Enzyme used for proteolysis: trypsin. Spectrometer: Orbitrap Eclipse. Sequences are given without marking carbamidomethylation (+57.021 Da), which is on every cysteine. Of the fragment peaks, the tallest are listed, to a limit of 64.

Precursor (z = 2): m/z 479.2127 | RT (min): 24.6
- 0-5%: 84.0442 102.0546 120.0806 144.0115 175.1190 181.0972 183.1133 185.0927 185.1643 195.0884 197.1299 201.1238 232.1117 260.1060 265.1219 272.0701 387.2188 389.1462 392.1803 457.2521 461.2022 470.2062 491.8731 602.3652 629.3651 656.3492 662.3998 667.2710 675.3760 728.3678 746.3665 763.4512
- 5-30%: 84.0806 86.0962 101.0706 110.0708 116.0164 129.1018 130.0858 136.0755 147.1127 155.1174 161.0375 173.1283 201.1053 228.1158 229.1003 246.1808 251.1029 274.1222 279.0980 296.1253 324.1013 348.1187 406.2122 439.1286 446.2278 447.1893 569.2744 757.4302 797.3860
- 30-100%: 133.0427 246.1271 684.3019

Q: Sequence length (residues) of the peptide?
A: It has 7 residues.

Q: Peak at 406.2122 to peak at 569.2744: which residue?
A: Observed 163.0622, residue mass 163.0633, matched to tyrosine (Y).

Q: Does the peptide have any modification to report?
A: None.

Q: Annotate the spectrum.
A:
84.0806: imm K-NH3
86.0962: imm L/I
129.1018: y1-H2O
130.0858: y1-NH3
133.0427: a1
136.0755: imm Y
147.1127: y1
232.1117: int(CV-CO)
246.1271: a2
246.1808: y2
251.1029: int(DY-CO)
260.1060: int(CV)
274.1222: b2
279.0980: int(DY)
324.1013: int(YC)
389.1462: b3
392.1803: int(IDY)
406.2122: y3
439.1286: int(DYC)
470.2062: precursor-H2O++
569.2744: y4
667.2710: y5-NH3
684.3019: y5
797.3860: y6

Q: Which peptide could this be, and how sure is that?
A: CIDYCVK
Posterior probability: 0.99

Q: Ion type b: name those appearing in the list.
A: b2 and b3.